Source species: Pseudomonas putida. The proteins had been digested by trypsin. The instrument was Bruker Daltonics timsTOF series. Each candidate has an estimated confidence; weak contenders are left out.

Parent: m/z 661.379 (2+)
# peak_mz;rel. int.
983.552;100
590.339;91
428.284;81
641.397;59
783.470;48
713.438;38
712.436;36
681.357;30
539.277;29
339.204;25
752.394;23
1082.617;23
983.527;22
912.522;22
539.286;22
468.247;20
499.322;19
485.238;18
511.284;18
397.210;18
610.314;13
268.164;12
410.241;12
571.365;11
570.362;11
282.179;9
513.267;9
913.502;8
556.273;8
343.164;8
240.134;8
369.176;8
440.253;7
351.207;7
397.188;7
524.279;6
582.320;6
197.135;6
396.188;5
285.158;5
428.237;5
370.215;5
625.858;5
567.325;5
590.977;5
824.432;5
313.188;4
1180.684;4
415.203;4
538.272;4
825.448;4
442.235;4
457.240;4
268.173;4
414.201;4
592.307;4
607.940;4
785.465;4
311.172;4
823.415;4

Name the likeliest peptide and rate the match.
- AAPVAEAAAAAPALK - 99%

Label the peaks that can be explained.
240.134: b3
268.164: internal APV
282.179: internal PAL
285.158: internal AAAA
311.172: internal AAAP
339.204: b4
397.210: internal PVAE
410.241: b5
428.284: y4
468.247: internal PVAEA
499.322: y5
511.284: a6
539.286: b6
570.362: y6
582.320: a7
590.339: y13++
592.307: b7-H2O
610.314: b7
625.858: y14++
641.397: y7
681.357: b8
712.436: y8
752.394: b9
783.470: y9
912.522: y10
983.552: y11
1082.617: y12

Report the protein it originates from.
Biotin carboxyl carrier protein of acetyl-CoA carboxylase (B8W72_06200, A0A1Y3LEW6), residues 62 to 76; number of other genes with the same peptide: 4.

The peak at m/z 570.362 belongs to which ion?
The peak at m/z 570.362 is y6: the last 6 residues (AAPALK), charge 1+.